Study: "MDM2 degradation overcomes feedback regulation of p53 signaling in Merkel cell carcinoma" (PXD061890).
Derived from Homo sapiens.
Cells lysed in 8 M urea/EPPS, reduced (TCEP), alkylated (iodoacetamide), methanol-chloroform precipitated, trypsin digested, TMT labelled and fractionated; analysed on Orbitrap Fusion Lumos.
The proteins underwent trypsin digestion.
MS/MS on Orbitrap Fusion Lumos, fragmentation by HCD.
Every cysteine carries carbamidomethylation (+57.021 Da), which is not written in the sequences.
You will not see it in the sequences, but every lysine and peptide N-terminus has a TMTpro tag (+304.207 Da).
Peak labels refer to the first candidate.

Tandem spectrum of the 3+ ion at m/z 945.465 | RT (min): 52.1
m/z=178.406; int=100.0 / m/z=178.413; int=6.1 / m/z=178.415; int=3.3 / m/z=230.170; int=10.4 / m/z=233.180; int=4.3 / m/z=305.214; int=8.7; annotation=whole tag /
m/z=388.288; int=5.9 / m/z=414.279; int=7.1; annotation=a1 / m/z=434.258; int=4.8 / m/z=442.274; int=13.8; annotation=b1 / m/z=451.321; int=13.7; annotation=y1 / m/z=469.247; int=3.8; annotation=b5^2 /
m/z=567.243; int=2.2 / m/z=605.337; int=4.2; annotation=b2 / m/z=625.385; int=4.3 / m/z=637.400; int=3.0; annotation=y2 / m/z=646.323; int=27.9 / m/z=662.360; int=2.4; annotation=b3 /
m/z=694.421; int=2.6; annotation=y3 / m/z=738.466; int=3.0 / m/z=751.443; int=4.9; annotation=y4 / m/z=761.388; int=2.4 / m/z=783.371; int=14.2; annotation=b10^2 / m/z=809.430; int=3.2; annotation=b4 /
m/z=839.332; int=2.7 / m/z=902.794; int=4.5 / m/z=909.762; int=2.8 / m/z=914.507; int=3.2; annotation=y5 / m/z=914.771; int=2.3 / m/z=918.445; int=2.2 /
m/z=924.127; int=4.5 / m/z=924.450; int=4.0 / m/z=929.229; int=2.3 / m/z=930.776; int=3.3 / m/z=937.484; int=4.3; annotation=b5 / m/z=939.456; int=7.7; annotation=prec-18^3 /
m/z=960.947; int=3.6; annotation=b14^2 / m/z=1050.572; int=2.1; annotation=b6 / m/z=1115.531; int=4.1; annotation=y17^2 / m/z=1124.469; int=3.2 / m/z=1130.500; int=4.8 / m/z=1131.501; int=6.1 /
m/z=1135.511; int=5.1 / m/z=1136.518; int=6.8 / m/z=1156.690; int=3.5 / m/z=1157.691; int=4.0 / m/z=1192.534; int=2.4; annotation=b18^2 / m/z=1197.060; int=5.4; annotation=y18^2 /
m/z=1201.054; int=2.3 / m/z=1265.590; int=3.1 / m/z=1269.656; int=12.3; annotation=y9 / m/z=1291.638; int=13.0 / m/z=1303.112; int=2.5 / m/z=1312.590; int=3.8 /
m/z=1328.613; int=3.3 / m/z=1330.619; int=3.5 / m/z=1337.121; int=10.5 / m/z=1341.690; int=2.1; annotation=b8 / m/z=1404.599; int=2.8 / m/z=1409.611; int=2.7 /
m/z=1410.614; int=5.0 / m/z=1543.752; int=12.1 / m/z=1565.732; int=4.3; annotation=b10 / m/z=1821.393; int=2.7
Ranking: {"HYGFQLYQSDPSGNYGGWK + a sodium ion in place of a proton (+21.982 Da) (site open)": "high"}
Protein: Proteasome subunit alpha type-4 (PSMA4, P25789)
Position in protein: 142-160
Taxon: Homo sapiens
Neutral mass: 2833.373 Da